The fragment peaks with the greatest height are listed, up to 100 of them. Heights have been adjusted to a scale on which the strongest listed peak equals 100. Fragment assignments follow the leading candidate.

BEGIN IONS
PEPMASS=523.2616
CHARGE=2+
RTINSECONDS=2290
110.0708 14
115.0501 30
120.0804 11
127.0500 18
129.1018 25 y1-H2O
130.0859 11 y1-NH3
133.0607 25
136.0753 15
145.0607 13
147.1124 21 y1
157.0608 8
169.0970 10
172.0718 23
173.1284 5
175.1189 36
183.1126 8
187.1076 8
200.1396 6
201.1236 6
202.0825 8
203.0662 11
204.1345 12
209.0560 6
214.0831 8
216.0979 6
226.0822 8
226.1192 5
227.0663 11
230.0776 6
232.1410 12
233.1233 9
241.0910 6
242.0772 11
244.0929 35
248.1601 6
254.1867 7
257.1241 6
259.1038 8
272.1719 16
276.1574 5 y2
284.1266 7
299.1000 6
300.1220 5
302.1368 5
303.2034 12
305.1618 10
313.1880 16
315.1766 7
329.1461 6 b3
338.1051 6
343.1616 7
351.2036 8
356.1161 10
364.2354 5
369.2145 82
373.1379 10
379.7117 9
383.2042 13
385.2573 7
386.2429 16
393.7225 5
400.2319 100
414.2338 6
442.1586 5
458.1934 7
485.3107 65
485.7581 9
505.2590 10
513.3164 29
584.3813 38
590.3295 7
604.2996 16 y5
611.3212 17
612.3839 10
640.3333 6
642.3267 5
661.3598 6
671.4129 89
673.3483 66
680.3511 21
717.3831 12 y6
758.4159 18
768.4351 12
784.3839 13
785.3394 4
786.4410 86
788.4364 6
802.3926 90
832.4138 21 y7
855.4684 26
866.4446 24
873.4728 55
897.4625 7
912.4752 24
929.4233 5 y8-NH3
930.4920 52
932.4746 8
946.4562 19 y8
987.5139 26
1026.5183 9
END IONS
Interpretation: VNDINDVEK (0.90)
Theoretical neutral mass: 1044.5088 Da; Matched intensity: 8%; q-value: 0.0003; Protein match: Inorganic pyrophosphatase (g.23626, A0A1B6EPR7); Neutral mass: 1044.509 Da; Stretches of unproven order: N5-V7
Probably mixed in: DQEC[Carbamidomethyl]LPAGR, 2+, precursor 523.24. Ions: y1 175.12, y2 232.14, b2 244.09, b3 373.14, y4 400.23, y5 513.32, y6 673.35, y7 802.39

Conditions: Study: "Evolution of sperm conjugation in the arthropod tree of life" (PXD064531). Experimental condition: organism: Cuerna striata; material: spermatostyles (pooled from several males); extract: SDS-PAGE gel slice, in-gel tryptic digest; fraction: gel slice 4. The digesting enzyme was trypsin. Source instrument: Orbitrap Fusion Lumos.